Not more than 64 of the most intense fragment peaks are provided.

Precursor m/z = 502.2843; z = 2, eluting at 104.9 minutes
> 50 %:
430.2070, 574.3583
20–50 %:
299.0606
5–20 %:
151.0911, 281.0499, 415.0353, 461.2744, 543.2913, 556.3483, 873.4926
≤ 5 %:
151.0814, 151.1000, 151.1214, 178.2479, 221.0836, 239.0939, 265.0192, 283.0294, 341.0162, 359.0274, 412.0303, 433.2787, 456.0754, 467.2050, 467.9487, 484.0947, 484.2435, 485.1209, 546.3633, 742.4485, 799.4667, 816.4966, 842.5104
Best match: VTFLLPAGW
Assignment confidence: 99%
Runners-up: none in contention
Modifications: none
Theoretical neutral mass: 1002.5539 Da
Error: +0.2 ppm
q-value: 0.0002
Protein: Cytochrome c oxidase subunit 8A, mitochondrial (COX8A, P10176)
Protein positions: 49-57
Protein's organism: Homo sapiens
Measured neutral mass: 1002.554 Da
Interpreted peaks: 430.2070: y(4), 543.2913: y(5), 461.2744: b(4), 574.3583: b(5), 742.4485: b(7), 799.4667: b(8), 556.3483: b(5)-H2O, 433.2787: a(4), 546.3633: a(5)

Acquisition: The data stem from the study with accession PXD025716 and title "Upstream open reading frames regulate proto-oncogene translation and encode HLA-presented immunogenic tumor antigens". The sample originates from Homo sapiens. Note that the peptides were measured with no protease digestion. Spectra were acquired by CID fragmentation.